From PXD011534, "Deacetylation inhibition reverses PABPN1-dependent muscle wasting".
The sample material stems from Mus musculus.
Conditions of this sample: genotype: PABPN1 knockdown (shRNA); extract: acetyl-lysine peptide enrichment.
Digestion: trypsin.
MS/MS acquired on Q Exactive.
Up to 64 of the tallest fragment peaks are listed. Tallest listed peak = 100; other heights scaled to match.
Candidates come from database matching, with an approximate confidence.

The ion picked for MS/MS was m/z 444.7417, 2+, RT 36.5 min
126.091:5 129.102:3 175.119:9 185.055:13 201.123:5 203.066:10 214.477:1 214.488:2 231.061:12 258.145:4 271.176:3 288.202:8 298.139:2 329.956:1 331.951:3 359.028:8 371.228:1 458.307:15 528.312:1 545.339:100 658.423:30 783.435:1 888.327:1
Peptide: DDISK(ac)LR 99%
PTMs: acetylation on K5 | Chemical formula: C37H65N11O14 | Theoretical neutral mass: 887.4712 Da | Precursor mass error: -2.7 ppm | Share of listed intensity explained: 85% | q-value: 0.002 | From protein: Isoleucine--tRNA ligase, mitochondrial (Iars2, Q8BIJ6) | Residues: 721-727 | Protein's organism: Mus musculus | Precursor neutral mass: 887.469 Da | Residues whose order the peaks leave open: none
Identified fragments:
545.34 y4+
658.42 y5+
458.31 y3+
231.06 b2+
203.07 a2+
175.12 y1+
288.20 y2+
201.12 internal-IS
126.09 imm(K(ac)-NH3)
258.15 internal-SK(ac)
271.18 y2-NH3+
371.23 internal-ISK(ac)
528.31 y4-NH3+